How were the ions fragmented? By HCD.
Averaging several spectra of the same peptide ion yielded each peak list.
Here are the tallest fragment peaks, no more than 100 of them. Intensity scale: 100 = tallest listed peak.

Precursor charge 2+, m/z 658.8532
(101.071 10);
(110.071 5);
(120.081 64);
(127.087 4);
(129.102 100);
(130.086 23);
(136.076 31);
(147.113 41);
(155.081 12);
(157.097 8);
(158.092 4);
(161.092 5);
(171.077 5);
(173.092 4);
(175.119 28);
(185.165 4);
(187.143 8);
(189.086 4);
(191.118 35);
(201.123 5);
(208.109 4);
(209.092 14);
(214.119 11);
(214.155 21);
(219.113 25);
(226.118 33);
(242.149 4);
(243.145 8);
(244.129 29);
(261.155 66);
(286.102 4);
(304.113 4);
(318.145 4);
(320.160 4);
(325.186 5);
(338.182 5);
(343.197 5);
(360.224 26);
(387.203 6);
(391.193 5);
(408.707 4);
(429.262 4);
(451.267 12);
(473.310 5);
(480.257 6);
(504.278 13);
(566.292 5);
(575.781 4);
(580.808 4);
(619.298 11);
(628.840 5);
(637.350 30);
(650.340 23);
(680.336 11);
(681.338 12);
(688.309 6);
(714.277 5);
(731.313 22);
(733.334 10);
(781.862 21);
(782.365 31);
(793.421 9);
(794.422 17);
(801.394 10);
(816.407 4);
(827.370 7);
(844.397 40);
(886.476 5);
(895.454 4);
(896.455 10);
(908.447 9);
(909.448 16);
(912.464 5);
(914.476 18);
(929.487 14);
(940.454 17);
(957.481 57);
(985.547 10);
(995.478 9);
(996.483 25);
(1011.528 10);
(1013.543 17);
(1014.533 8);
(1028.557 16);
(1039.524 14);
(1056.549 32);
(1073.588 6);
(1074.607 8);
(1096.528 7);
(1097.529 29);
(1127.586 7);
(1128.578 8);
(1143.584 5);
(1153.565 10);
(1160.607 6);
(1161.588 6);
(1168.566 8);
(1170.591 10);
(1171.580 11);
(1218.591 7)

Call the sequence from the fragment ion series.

In neutral form, the 2+ precursor at m/z 658.8532 has a mass of 1315.692 Da.

The y ions, taken from the C-terminus, build up from water plus a proton (19.018):
y1 147.113: +128.095 = K
y2 261.155: +114.042 = N
y3 360.224: +99.069 = V
y4 473.310: +113.086 = L/I
y? 1160.607: +687.297 = a stretch of undetermined residues
Gap from the last y ion to MH+: 156.09 = a gap (could be R, or G + V, in either order)

b ions read from the N-terminal end; the starting point is a proton (1.007):
b? 157.097: +156.090 = a gap (could be R, or G + V, in either order)
b? 214.119: +57.022 = G
b? 731.313: +517.194 = a stretch of undetermined residues
b? 844.397: +113.084 = L/I
b? 957.481: +113.084 = L/I
b? 1056.549: +99.068 = V
b? 1170.591: +114.042 = N
From the final b ion to the full peptide (MH+, water subtracted): 128.10 = K

What the steps support is <gap 156.090>G<gap 517.194>LLVNK; they leave the rest open. Any L could be I.

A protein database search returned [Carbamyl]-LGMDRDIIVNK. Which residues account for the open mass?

Gap 156.090 -> [Carbamyl]-L (156.090)
Gap 517.194 -> MDRD (517.195)
Calculated mass 1315.692 Da; observed 1315.692 Da.

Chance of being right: 0.99
Peak assignments: a1+ = 129.102, y2+ = 261.155, b8+ = 957.481, y1+ = 147.113, b7+ = 844.397, b9+ = 1056.549, y2-NH3+ = 244.129, y3+ = 360.224, prec-NH3++ = 650.340, y1-NH3+ = 130.086, b6+ = 731.313, b8-NH3+ = 940.454, a9+ = 1028.557, b9-NH3+ = 1039.524, a8+ = 929.487, b2+ = 214.119, b10+ 13C = 1171.580, b10+ = 1170.591, b10-NH3+ = 1153.565, b1+ = 157.097, y2-H2O+ = 243.145, b7-NH3+ = 827.370, y10+ = 1160.607, y4+ = 473.310, y3-NH3+ = 343.197, y10-NH3+ = 1143.584, y10++ = 580.808, y7++ = 429.262, a7+ = 816.407